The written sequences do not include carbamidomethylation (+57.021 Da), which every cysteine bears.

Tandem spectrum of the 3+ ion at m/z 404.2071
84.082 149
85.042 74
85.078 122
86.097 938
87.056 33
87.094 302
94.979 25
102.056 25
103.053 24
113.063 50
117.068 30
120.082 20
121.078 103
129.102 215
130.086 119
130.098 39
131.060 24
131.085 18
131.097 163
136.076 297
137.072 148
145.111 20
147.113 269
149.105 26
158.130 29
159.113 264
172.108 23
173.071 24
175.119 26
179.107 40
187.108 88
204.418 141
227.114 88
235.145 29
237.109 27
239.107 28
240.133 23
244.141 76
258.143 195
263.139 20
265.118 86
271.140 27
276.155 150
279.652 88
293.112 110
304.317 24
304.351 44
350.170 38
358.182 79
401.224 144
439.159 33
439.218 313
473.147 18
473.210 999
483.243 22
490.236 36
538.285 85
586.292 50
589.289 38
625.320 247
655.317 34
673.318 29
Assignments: y1 +K (147.11) | y2 +E (276.16) | y3 +Y (439.22) | y4 +V (538.29) | y5 +S (625.32) | b2 +SR (244.14) | b3 +N (358.18) | b4 +D (473.21) | b4(2+) (237.11) | b5 +I (586.29) | b6 +S (673.32) | y1-H2O (129.10) | y1-NH3 (130.09) | y2-H2O (258.14) | b2-NH3 (227.11) | b6-H2O (655.32) | int. SV-CO (159.11) | int. SV (187.11) | int. VY-CO (235.15) | int. VY (263.14) | int. YE-CO (265.12) | int. YE (293.11) | int. SVY (350.17) | immonium K-NH3 (84.08) | immonium L/I (86.10) | immonium N (87.06) | immonium E (102.06) | immonium Y (136.08)
Plausible peptides:
1) SRNDISVYEK [0.99]
Modified residues: none
Calculated monoisotopic mass: 1209.5990 Da
Matched intensity: 72%
Bond coverage: 8 of 9
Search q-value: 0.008
Observed mass: 1209.599 Da
Order not shown by the fragments: S1-R2

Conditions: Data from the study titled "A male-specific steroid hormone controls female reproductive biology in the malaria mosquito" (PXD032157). Organism: Anopheles gambiae str. PEST. Conditions of this sample: material: female atrium (lower reproductive tract); treatment: mated to unlabelled male; time: 24 hours post-mating; extract: pellet (insoluble fraction). The digest was prepared with trypsin. The mass spectrometer used was Q Exactive HF, with HCD as the fragmentation method.